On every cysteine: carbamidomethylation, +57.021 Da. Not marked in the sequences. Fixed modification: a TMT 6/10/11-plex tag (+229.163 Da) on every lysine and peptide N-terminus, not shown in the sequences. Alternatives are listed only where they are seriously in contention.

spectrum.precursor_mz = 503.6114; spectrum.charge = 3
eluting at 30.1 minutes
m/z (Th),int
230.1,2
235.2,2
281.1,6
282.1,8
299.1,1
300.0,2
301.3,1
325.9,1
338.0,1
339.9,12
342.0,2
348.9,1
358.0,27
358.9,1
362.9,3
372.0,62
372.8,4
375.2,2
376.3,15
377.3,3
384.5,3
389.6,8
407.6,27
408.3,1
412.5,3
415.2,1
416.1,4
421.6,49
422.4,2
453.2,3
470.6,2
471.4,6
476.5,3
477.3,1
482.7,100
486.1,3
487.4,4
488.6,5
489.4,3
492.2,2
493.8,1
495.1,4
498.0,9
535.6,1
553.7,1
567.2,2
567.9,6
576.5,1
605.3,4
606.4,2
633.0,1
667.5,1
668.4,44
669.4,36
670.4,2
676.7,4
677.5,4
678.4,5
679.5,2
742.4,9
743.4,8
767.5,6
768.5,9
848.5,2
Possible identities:
#1 VM(ox)EHVYEK - very likely
Theoretical neutral mass: 1507.8110 Da
Error: +0.9 ppm
Bond coverage: 4 of 7
Taxon: Homo sapiens
Peak annotations:
* 372.0 = b4++
* 376.3 = y1
* 377.3 = y1 iso1
* 384.5 = y4++
* 421.6 = b5++
* 487.4 = y2-H2O
* 498.0 = precursor-H2O+++
* 605.3 = b3
* 606.4 = b3 iso1
* 668.4 = y3
* 742.4 = b4
* 767.5 = y4

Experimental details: Source species: Homo sapiens. Sample details: run type: fraction series; strain: Jurkat; material: cells; health: T-cell acute lymphoblastic leukemia cell line; time: 4 hours; tmt channels: vehicle (DMSO) x3, ALV1 1 µM, ALV2 1 µM; fraction: 18. The peptides come from proteins digested with trypsin. MS/MS on Orbitrap Fusion Lumos, fragmentation by CID. Fragment masses are of low resolution, good to about 0.5 m/z.